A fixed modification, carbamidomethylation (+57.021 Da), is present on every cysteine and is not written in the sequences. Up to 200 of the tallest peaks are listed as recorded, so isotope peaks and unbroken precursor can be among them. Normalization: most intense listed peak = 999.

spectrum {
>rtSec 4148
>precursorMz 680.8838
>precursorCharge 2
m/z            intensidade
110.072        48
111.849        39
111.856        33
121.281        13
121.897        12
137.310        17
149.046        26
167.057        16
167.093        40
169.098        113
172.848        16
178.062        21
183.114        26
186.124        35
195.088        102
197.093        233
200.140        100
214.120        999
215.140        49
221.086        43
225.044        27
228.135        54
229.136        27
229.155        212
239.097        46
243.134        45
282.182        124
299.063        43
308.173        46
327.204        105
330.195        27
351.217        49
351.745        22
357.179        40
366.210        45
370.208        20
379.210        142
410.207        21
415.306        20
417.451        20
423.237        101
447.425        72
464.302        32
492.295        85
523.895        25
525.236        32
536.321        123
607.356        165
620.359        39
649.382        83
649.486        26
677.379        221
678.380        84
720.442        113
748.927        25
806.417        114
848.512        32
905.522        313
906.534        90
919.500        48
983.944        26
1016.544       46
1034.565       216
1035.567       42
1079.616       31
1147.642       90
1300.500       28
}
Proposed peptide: VNIEGGAIALGHPL, 0.99
PTMs: none; Calculated monoisotopic mass: 1359.7510 Da; Error: +1.5 ppm; Explained intensity: 65%; Cleavages seen: 10 of 13; Protein match: Acetyl-CoA acetyltransferase, cytosolic (ACAT2, Q9BWD1); Species: Homo sapiens; Observed mass: 1359.753 Da; Residues the ladder does not order: V1-N2, G6-A7, P13-L14
Matched peaks:
214.120 → b2
905.522 → y10
197.093 → b2-17
1034.565 → y11
229.155 → y2
607.356 → y6
379.210 → int ALGH
536.321 → y5
720.442 → y7
327.204 → b3
195.088 → int GH
423.237 → y4
200.140 → int NI-28
1147.642 → y12
228.135 → int NI
215.140 → int IE-28
110.072 → imm. H
308.173 → int LGH
1016.544 → y11-18
366.210 → y3
243.134 → int IE
1035.567 → y11+i
167.093 → int GH-28
357.179 → int NIE
186.124 → a2
848.512 → y9

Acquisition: The sample comes from Homo sapiens. Fragmentation by HCD.